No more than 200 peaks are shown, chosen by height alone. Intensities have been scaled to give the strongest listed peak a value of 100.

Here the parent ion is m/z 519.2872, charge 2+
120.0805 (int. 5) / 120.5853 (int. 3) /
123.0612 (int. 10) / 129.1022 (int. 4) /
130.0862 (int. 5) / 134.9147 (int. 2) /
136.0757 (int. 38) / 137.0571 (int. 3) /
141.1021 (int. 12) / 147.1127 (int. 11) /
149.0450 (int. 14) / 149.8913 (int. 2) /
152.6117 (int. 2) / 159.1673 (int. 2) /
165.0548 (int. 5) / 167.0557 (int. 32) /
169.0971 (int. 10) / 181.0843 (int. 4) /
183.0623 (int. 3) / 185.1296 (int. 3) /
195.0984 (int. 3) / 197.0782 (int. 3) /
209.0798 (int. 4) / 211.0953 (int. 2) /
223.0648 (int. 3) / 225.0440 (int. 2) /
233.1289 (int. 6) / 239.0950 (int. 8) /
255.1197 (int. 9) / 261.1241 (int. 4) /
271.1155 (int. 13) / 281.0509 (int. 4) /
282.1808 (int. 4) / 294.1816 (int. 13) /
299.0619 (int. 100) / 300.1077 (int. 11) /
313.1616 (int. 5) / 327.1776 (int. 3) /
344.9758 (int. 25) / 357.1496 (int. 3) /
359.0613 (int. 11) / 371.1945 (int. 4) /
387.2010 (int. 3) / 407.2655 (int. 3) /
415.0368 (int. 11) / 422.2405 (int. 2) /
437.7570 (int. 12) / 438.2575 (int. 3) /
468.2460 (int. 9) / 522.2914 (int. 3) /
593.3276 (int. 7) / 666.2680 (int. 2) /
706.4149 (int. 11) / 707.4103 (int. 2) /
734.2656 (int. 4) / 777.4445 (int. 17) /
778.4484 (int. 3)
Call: YPALADIFK
Probability: 99%
Lower-ranked matches: none
Mods: none | Elemental formula: C51H76N10O13 | Monoisotopic mass: 1036.5593 Da | Explained intensity: 32% | Species: Pyrococcus furiosus
Annotated peaks: imm(F) = 120.0805, y1-H2O = 129.1022, y1-NH3 = 130.0862, imm(Y) = 136.0757, y1 = 147.1127, a2 = 233.1289, b2 = 261.1241, int. PAL = 282.1808, y2 = 294.1816, int. ALAD = 371.1945, y3 = 407.2655, y8++ = 437.7570, y8++ 13C = 438.2575, int. PALAD = 468.2460, y4 = 522.2914, y5 = 593.3276, y6 = 706.4149, y7 = 777.4445, y7 13C = 778.4484

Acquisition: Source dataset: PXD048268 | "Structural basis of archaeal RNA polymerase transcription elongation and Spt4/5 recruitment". organism=Pyrococcus furiosus. Peptides were produced with trypsin as the protease. Spectrometer: Q Exactive HF.